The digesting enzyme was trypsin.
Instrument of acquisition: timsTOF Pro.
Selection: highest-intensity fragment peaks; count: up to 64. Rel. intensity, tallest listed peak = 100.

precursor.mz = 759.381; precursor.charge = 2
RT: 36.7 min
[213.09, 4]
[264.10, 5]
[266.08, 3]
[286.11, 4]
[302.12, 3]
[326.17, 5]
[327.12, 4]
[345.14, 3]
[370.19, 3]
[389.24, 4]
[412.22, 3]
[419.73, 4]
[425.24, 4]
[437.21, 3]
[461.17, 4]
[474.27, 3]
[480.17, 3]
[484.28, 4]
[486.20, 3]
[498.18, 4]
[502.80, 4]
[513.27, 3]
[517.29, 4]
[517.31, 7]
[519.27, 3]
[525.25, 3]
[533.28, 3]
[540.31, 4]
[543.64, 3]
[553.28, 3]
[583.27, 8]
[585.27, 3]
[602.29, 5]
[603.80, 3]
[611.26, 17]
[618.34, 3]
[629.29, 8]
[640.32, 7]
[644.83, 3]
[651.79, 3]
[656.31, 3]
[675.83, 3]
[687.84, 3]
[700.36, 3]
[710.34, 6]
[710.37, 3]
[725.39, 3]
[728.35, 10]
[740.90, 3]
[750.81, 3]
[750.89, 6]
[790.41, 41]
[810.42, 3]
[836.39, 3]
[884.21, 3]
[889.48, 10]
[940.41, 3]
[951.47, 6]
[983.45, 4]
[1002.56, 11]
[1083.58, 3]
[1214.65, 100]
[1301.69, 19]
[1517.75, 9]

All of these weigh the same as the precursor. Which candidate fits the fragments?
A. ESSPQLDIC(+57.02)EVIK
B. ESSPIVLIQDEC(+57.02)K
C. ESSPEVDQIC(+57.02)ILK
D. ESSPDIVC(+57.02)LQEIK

Answer: D

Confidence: 99%
Fragment matches:
213.09 internal PD
326.17 internal PDI
389.24 y3
425.24 internal PDIV
484.28 internal LQEI
498.18 b5-H2O
517.29 y4
611.26 b6-H2O
629.29 b6
710.34 b7-H2O
728.35 b7
790.41 y6
889.48 y7
983.45 b9-H2O
1002.56 y8
1214.65 y10
1301.69 y11
1517.75 precursor